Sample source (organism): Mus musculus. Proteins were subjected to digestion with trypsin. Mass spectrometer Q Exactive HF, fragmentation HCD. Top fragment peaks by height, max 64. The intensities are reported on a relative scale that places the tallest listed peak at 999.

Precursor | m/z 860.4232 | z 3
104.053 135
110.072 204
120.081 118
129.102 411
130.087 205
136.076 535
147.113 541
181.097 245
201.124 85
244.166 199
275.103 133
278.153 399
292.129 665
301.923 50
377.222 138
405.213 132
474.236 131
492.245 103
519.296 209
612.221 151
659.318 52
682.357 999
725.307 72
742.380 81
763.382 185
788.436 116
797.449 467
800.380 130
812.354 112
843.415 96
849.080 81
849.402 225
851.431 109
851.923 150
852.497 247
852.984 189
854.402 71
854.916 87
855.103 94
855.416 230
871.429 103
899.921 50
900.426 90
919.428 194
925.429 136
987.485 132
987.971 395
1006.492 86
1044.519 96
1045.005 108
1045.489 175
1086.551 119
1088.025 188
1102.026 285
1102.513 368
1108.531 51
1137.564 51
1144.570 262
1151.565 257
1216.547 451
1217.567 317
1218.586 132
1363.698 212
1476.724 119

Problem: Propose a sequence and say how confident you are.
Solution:
1. YQLSIHETEDPNDN[Deamidated]RYLLVMK, good, 85%
2. YQLSIHETEDPN[Deamidated]DNRYLLVMK, speculative, 5%
Localization is not certain.

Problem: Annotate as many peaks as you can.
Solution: 104.05: Imm-M, 110.07: Imm-H, 129.10: y1-H2O+, 130.09: y1-NH3+, 136.08: Imm-Y, 147.11: y1+, 201.12: int(LS), 275.10: b2-NH3+, 278.15: y2+, 292.13: b2+, 377.22: y3+, 405.21: b3+, 474.24: b4-H2O+, 492.25: b4+, 519.30: y8++, 682.36: y11++, 742.38: b6+, 763.38: y19+++, 854.40: parent-H2O+++, 854.92: y14++, 871.43: b7+, 919.43: y15++, 987.97: y16++, 1044.52: y17++, 1045.49: b17++, 1088.03: y18++, 1102.03: b18++, 1144.57: y19++, 1151.57: b19++, 1216.55: b10+, 1363.70: y11+